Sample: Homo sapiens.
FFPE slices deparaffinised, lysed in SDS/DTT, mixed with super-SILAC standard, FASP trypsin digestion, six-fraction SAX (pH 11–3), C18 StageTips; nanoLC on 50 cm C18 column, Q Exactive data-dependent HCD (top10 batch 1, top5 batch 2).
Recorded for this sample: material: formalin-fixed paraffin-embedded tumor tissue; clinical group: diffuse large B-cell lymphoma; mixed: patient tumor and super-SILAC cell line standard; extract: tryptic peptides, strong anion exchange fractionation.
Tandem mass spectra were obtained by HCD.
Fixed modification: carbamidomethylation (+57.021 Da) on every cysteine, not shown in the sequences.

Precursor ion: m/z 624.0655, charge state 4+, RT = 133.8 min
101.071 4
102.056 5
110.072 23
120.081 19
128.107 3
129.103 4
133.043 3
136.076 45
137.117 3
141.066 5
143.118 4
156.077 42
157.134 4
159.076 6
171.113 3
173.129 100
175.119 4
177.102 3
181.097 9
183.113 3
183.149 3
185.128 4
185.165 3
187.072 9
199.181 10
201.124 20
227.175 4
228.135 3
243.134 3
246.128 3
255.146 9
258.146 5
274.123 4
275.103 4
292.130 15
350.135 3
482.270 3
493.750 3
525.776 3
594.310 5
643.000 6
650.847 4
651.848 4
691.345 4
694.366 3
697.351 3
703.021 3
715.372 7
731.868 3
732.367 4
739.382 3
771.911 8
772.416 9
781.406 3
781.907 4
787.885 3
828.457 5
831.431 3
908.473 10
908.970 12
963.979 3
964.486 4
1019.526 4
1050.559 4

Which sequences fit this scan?
SLGEYQCLLELHGFHQVQVVH - 0.99

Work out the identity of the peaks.
y1 = 156.077 | y2 = 255.146 | y4 = 482.270 | y9 = 1050.559 | y9^2 = 525.776 | y10^2 = 594.310 | y11^2 = 650.847 | y12^2 = 715.372 | y13^2 = 771.911 | y14^2 = 828.457 | y15^2 = 908.473 | y17^3 = 703.021 | b2 = 201.124 | b3 = 258.146 | y16-NH3^2 = 963.979 | b2-H2O = 183.113 | a2 = 173.129 | int. LG-CO = 143.118 | int. GE-CO = 159.076 | int. LG = 171.113 | int. GE = 187.072 | int. LL-CO = 199.181 | int. LL = 227.175 | int. QV = 228.135 | int. LE = 243.134 | int. CL-CO = 246.128 | int. CL = 274.123 | int. YQ = 292.130 | int. GEY = 350.135 | immonium Q = 101.071 | immonium E = 102.056 | immonium H = 110.072 | immonium F = 120.081 | immonium C(cam) = 133.043 | immonium Y = 136.076 | y13^2 13C = 772.416 | y15^2 13C = 908.970 | y16-NH3^2 13C = 964.486

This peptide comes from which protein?
Probable bifunctional dTTP/UTP pyrophosphatase/methyltransferase protein (ASMTL, O95671), residues 586 to 606.